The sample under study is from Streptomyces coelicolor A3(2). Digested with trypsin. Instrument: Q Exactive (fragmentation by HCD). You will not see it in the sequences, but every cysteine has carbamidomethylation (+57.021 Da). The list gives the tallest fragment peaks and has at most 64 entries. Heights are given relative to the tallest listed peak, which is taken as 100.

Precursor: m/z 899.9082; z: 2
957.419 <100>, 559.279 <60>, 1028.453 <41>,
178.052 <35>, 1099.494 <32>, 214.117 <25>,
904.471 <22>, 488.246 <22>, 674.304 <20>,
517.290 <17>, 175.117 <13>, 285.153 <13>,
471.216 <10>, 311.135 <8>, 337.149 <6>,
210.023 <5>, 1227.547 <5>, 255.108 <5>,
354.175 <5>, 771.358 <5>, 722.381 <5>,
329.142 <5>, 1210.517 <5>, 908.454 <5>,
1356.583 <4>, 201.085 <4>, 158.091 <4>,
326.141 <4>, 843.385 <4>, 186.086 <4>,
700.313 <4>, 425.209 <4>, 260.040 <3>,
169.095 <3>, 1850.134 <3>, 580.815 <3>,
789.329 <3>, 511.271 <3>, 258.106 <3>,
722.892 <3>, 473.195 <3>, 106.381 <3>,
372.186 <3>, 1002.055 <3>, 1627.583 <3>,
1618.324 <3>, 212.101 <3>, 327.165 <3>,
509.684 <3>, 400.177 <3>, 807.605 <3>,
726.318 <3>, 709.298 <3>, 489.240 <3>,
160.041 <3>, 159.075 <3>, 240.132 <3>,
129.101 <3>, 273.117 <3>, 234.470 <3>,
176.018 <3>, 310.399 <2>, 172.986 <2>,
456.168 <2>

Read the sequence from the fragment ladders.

Precursor record: m/z 899.9082 | charge 2+ | neutral mass 1797.802 Da.

y ladder from the C-terminus, baseline water + proton = 19.018:
y1 175.117: +156.099 = R
y 488.246: +313.129 = a stretch that the mass alone does not identify
y 559.279: +71.033 = A
y 674.304: +115.025 = D
y 789.329: +115.025 = D
y 957.419: +168.090 = a gap that may be A + P (this step gives no order)
y 1028.453: +71.034 = A
y 1099.494: +71.041 = A
y 1227.547: +128.053 = Q
y 1356.583: +129.036 = E
How far from the last y ion to MH+? 442.23 = a stretch that the mass alone does not identify

b series, N-terminal residue first, counted from a proton (1.007):
b2 214.117: +213.110 = a gap that may be G + R, or N + V (this step gives no order)
b3 285.153: +71.036 = A
b4 372.186: +87.033 = S
b 700.313: +328.127 = a stretch that the mass alone does not identify
b 771.358: +71.045 = A

From b 372.186, y 1356.583 and the neutral mass: 71.05 = A

So far the sequence reads <213.110>ASAEQAA<168.090>DDA<313.129>R, with masses in place of the unread parts.

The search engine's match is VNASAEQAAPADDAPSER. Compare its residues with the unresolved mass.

The gap of 213.110 is VN, calculated 213.111.
The gap of 168.090 is PA, calculated 168.090.
The gap of 313.129 is PSE, calculated 313.127.
The peptide's calculated mass is 1797.813 Da.

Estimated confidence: 99%
Ion assignments: [(158.091, "y1-NH3"), (159.075, "internal AS"), (169.095, "internal AP"), (175.117, "y1"), (186.086, "internal NA"), (201.085, "internal AE"), (214.117, "b2"), (240.132, "internal AAP"), (255.108, "internal NAS-H2O"), (258.106, "internal EQ"), (273.117, "internal NAS"), (285.153, "b3"), (329.142, "internal AEQ"), (354.175, "b4-H2O"), (372.186, "b4"), (400.177, "internal AEQA"), (425.209, "b5-H2O"), (471.216, "y4-NH3"), (488.246, "y4"), (559.279, "y5"), (674.304, "y6"), (700.313, "b7"), (771.358, "b8"), (789.329, "y7"), (957.419, "y9"), (1028.453, "y10"), (1099.494, "y11"), (1210.517, "y12-NH3"), (1227.547, "y12"), (1356.583, "y13")]